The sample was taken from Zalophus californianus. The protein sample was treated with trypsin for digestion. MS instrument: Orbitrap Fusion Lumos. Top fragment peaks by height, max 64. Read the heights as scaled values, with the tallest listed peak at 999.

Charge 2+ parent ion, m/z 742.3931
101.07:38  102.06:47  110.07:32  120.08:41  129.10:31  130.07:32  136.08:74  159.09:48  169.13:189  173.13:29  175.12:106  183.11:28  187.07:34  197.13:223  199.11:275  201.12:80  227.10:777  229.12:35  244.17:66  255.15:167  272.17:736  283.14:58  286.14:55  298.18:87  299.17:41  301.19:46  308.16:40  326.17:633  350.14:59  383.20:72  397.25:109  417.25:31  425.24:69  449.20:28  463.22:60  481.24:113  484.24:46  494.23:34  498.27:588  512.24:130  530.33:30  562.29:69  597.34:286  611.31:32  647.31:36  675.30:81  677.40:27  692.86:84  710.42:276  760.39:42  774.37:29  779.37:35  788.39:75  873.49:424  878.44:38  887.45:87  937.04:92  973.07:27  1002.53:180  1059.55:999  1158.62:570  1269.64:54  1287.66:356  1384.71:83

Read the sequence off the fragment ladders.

The precursor m/z of 742.3931 at charge 2+ translates to a neutral mass of 1482.772 Da.

Here is the y series, read from the C-terminus and starting from water plus a proton (19.018):
y1 175.12: +156.10 = R
y2 272.17: +97.05 = P
y4 498.27: +226.10 = a gap that could be E + P
y5 597.34: +99.07 = V
y6 710.42: +113.08 = L/I
y7 873.49: +163.07 = Y
y8 1002.53: +129.04 = E
y9 1059.55: +57.02 = G
y10 1158.62: +99.07 = V
y11 1287.66: +129.04 = E
y12 1384.71: +97.05 = P
Interval from the last y ion to the full peptide (MH+): 99.07 = V

In the b series, reading runs from the N-terminus and begins at a proton (1.007):
b2 197.13: +196.12 = a gap that could be P + V
b3 326.17: +129.04 = E
b4 425.24: +99.07 = V
b ion 611.31: +186.07 = a gap that could be W, or A + D, or E + G
b ion 774.37: +163.06 = Y
b ion 887.45: +113.08 = L/I

Reading, N- to C-terminus: VPEVGEYLV(226.10 Da)PR (unresolved stretches are given as masses). L is written for L/I.

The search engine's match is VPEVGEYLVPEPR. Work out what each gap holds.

226.10 = PE (calculated 226.095)
The peptide's calculated mass is 1482.772 Da.

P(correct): 0.99
Peak annotations: 175.12 [y1], 272.17 [y2], 498.27 [y4], 597.34 [y5], 710.42 [y6], 873.49 [y7], 1002.53 [y8], 1059.55 [y9], 1158.62 [y10], 1287.66 [y11], 1384.71 [y12], 692.86 [y12++], 197.13 [b2], 326.17 [b3], 425.24 [b4], 611.31 [b6], 774.37 [b7], 887.45 [b8], 255.15 [y2-NH3], 481.24 [y4-NH3], 1269.64 [y11-H2O], 308.16 [b3-H2O], 169.13 [a2], 298.18 [a3], 397.25 [a4], 187.07 [int(GE)], 199.11 [int(PE-CO)], 201.12 [int(EV-CO)], 227.10 [int(PE)], 229.12 [int(EV)], 286.14 [int(EVG)], 350.14 [int(GEY)], 383.20 [int(PEVG)], 449.20 [int(VGEY)], 463.22 [int(GEYL)], 512.24 [int(PEVGE)], 675.30 [int(PEVGEY)], 102.06 [immonium E], 136.08 [immonium Y]